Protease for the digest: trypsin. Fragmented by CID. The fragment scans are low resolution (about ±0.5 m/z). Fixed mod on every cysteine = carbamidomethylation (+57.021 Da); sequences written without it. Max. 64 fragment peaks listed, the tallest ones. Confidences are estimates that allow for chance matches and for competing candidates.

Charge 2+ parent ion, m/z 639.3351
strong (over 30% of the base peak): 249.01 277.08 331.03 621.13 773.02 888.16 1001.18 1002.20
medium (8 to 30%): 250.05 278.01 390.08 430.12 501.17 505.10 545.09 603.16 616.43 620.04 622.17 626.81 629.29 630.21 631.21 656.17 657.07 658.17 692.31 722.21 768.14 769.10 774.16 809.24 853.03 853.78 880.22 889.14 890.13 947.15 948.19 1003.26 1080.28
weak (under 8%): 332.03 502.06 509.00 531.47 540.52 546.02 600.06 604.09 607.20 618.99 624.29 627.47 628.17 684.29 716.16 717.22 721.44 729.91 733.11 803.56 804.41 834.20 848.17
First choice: YLLDDIDVSPK
Assignment confidence: confident
Modified residues: none
Backbone bonds with an ion: 7 of 10
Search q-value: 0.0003
Observed mass: 1276.656 Da
Peak assignments: 1001.18 y9; 1002.20 y9 isotope; 249.01 a2; 277.08 b2; 888.16 y8; 331.03 y3; 773.02 y7; 630.21 prec-H2O++; 889.14 y8 isotope; 947.15 b8; 545.09 y5; 658.17 y6; 948.19 b8 isotope; 501.17 y9++; 620.04 b5; 430.12 y4; 505.10 b4; 390.08 b3; 774.16 y7 isotope; 848.17 b7; 733.11 b6; 546.02 y5 isotope